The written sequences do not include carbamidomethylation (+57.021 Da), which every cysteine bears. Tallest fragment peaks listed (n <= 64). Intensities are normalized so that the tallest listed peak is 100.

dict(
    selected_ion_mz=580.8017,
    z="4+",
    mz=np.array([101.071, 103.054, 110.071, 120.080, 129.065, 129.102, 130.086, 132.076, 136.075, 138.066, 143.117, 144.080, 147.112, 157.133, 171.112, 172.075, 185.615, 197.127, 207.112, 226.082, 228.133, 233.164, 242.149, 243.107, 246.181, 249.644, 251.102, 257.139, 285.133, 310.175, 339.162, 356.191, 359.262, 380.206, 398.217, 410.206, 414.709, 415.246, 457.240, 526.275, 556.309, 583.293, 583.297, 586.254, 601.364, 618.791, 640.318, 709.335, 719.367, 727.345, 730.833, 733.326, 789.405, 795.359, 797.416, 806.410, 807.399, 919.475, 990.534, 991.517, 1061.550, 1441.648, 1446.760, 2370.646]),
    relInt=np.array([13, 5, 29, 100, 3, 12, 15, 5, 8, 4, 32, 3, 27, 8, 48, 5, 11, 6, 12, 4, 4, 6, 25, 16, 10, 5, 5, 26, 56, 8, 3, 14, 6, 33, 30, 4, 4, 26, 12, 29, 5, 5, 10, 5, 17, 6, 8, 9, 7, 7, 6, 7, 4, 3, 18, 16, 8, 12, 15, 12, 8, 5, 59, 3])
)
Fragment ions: 147.112 (y1), 246.181 (y2), 359.262 (y3), 601.364 (y5), 1446.760 (y12), 797.416 (y13^2+), 285.133 (b2), 398.217 (b3), 526.275 (b4), 583.297 (b5), 640.318 (b6), 727.345 (b7), 129.102 (y1-H2O), 130.086 (y1-NH3), 380.206 (b3-H2O), 709.335 (b7-H2O), 1441.648 (b13-H2O), 795.359 (b14-NH3^2+), 257.139 (a2), 228.133 (int. IN), 242.149 (int. IQ), 243.107 (int. NQ), 356.191 (int. INQ), 101.071 (imm Q), 110.071 (imm H), 120.080 (imm F)
Proposed peptide: HFIQGGSFGNREEFINQLVK
Confidence in the match: very high
Modified residues: none
Monoisotopic mass: 2319.1760 Da
Error: +0.7 ppm
Cleavages seen: 11 of 19
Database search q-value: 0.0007
From protein: Ribosomal 60S subunit protein L7A (DASC09_000330, A0AAV5QD89)
Peptide ends: one end was not made by the enzyme
Residues whose order the peaks leave open: H1-F2, G9-I15, N16-Q17

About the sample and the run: Sample organism: Saccharomycopsis capsularis. Experimental condition: strain: CBS 5064; material: cells; treatment: sporulation conditions; medium: YM agar; time: 24 days at 25 °C. Enzymatic digestion was performed using trypsin. Run on Q Exactive. Peaks come from MaxQuant's processed lists, in which most multiply charged fragments are given as 1+.